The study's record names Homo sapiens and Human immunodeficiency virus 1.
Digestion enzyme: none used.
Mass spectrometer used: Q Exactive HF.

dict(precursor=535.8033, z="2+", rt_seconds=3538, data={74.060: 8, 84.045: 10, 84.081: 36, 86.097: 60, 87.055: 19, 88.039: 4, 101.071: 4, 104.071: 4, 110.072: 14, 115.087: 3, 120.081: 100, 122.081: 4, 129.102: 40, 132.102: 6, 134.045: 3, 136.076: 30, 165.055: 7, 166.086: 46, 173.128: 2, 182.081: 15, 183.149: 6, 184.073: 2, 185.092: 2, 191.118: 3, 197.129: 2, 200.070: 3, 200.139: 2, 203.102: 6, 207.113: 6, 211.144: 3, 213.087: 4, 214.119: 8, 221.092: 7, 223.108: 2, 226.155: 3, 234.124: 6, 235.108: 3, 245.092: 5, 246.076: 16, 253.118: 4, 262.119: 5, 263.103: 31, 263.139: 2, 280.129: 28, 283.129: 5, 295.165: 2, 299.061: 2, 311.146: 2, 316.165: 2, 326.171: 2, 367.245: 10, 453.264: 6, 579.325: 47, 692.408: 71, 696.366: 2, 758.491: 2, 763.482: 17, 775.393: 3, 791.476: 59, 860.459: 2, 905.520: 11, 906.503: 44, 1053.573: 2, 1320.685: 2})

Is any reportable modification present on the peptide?
No modification to report.

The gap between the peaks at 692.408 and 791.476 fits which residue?
For a gap of 99.068, the match is valine (V), with residue mass 99.068.

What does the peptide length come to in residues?
Its length is 9 residues.

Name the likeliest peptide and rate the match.
PIRPDIVNF [0.99]

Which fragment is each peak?
- 120.081: imm(F)
- 692.408: b6
- 86.097: imm(L/I)
- 791.476: b7
- 579.325: b5
- 166.086: y1
- 263.103: y2-NH3
- 280.129: y2
- 87.055: imm(N)
- 763.482: a7
- 905.520: b8
- 367.245: b3
- 214.119: VN internal
- 183.149: a2
- 453.264: b8 2+
- 262.119: y2-H2O
- 88.039: imm(D)
- 213.087: PD internal
- 211.144: b2
- 326.171: PDI internal
- 185.092: PD-CO internal
- 860.459: y7

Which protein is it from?
Large ribosomal subunit protein uL4 (RPL4, P36578, Homo sapiens), residues 31 to 39.

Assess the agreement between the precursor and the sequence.
The error is 0.0 ppm relative to the theoretical m/z of 535.8033.